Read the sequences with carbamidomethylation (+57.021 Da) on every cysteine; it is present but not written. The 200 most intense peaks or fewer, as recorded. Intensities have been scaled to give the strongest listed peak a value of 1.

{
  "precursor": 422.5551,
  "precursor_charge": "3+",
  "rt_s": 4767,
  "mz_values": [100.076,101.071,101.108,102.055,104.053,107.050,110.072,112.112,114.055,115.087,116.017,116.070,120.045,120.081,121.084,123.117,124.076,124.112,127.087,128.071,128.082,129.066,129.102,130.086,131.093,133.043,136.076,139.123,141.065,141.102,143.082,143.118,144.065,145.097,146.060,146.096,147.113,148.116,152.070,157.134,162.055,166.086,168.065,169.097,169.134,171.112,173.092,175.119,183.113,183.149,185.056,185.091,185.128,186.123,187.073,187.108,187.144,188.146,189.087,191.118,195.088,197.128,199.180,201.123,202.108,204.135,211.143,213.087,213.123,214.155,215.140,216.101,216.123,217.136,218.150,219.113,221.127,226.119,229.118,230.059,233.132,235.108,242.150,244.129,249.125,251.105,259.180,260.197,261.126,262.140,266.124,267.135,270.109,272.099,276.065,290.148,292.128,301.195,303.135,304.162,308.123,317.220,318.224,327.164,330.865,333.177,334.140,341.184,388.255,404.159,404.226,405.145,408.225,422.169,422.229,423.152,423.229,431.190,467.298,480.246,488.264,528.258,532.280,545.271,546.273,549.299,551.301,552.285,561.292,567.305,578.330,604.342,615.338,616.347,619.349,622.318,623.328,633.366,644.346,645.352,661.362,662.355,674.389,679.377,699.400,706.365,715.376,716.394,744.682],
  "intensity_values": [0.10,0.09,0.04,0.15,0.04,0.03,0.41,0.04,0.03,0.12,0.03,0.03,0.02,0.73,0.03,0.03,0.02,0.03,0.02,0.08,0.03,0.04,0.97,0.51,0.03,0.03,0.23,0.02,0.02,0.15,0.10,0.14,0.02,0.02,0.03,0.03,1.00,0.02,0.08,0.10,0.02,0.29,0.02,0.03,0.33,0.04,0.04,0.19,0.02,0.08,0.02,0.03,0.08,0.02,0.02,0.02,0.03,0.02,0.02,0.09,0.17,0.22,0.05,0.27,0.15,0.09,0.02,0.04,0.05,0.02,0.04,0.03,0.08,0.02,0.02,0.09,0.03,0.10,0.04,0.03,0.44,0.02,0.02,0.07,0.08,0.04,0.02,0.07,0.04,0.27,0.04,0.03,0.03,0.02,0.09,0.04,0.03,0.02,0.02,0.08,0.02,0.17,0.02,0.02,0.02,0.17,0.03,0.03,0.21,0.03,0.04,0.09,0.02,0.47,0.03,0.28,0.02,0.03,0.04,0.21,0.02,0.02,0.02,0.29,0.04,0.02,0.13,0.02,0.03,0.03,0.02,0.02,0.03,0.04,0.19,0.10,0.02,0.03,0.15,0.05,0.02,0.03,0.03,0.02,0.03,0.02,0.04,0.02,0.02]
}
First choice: KFGPDVAAFADK (very high, 99%)
Formula: C59H88N14O17 | Error: -1.4 ppm | Share of listed intensity explained: 36% | Backbone bonds with an ion: 7 of 11
Peak identities: 147.113 -> y1, 129.102 -> y1-H2O, 120.081 -> imm. F, 130.086 -> y1-NH3, 545.271 -> b5, 262.140 -> y2, 480.246 -> y4, 333.177 -> y3, 644.346 -> b6, 622.318 -> y6, 244.129 -> y2-H2O, 645.352 -> b6 M+1, 546.273 -> b5 M+1, 101.108 -> a1, 290.148 -> AAF internal, 715.376 -> b7, 616.347 -> a6, 121.084 -> imm. F M+1, 270.109 -> GPD internal, 334.140 -> FAD internal, 623.328 -> y6 M+1, 242.150 -> VAA internal, 148.116 -> y1 M+1

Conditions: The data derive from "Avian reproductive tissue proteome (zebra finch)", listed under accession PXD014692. The sample originates from Taeniopygia guttata. Recorded for this sample: run type: fraction series; extract: RIPA buffer protein extract, SDS-PAGE in-gel tryptic digest. Peptides were generated by digestion with trypsin. Mass spectrometer: Q Exactive. Fragmentation method: HCD.